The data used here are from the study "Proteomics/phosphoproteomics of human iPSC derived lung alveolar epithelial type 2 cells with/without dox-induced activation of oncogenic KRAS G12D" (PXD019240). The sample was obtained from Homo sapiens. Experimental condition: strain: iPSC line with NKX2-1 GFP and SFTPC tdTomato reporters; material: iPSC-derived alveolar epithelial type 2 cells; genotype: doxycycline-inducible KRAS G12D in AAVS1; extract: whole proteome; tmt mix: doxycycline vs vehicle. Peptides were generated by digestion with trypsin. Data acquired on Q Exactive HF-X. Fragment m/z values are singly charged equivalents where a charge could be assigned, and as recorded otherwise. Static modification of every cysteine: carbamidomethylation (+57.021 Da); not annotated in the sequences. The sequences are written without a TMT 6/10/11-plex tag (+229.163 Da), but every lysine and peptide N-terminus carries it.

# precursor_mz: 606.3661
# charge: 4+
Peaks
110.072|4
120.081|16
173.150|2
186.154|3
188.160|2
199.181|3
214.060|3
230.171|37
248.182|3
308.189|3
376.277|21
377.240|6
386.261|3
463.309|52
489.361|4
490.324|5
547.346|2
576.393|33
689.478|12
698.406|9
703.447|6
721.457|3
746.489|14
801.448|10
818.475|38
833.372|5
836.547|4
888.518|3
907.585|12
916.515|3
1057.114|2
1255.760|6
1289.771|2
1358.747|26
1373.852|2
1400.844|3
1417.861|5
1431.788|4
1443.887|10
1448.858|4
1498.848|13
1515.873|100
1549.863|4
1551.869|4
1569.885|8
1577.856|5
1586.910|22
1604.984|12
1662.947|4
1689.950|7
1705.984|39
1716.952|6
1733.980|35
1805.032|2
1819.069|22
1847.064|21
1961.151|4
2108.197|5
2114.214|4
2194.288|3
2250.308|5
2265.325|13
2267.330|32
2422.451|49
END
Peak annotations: y_1 (376.28); y_2 (463.31); y_3 (576.39); y_4 (689.48); y_5 (836.55); y_6 (907.59); y_10 (1604.98); b_1 (377.24); b_2 (490.32); b_3 (547.35); b_4 (703.45); b_5 (818.48); b_8 (1400.84); b_9 (1515.87); b_10 (1586.91); b_11 (1733.98); b_12 (1847.06); b_5-NH3 (801.45); b_7-NH3 (1255.76); b_9-NH3 (1498.85); b_10-NH3 (1569.89); b_11-NH3 (1716.95); a_11 (1705.98); a_12 (1819.07); precursor (2422.45); int. DPKQ (698.41); int. PKQDAF (916.52); imm. F (120.08); whole tag (230.17)
Suggested sequence: FLGRDPKQDAFLLSK
Probability: 0.99
Precursor error: +0.0 ppm
Backbone bonds with an ion: 12 of 14
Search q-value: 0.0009
Protein: Thimet oligopeptidase (THOP1, P52888)
Protein positions: 661-675
Organism: Homo sapiens
Measured neutral mass: 2421.435 Da